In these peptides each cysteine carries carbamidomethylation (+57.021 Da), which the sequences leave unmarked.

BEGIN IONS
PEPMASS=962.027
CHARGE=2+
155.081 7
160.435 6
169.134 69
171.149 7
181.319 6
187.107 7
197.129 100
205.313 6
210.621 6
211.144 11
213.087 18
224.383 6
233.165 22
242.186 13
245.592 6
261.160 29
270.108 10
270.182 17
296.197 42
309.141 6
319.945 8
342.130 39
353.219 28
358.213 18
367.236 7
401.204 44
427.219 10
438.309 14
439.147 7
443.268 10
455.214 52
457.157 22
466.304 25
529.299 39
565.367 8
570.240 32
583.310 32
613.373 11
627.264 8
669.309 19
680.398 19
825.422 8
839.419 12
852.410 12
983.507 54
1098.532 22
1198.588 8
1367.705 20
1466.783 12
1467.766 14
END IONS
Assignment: FLPVVGLVDPDELKPGDL
Confidence: secure
Formula: C90H143N19O27; Calculated mass: 1922.0401 Da; Intensity explained: 53%; Bonds covered: 9 of 17; Source protein: 26S protease regulatory subunit 6A (rpt-5, O76371); Position in protein: 124-141; Taxon: Caenorhabditis elegans; Precursor neutral mass: 1922.039 Da
Peak annotations:
m/z 233.165: a2
m/z 261.160: b2
m/z 270.108: internal PGD
m/z 270.182: internal VGL
m/z 296.197: internal PVV
m/z 342.130: internal PDE
m/z 353.219: internal PVVG
m/z 358.213: b3
m/z 401.204: y4
m/z 455.214: internal PDEL
m/z 457.157: internal DPDE
m/z 466.304: internal PVVGL
m/z 529.299: y5
m/z 583.310: internal PDELK
m/z 613.373: b6
m/z 983.507: y9
m/z 1098.532: y10
m/z 1367.705: y13
m/z 1466.783: y14

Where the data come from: Organism: Caenorhabditis elegans. Protein digestion was performed with chymotrypsin.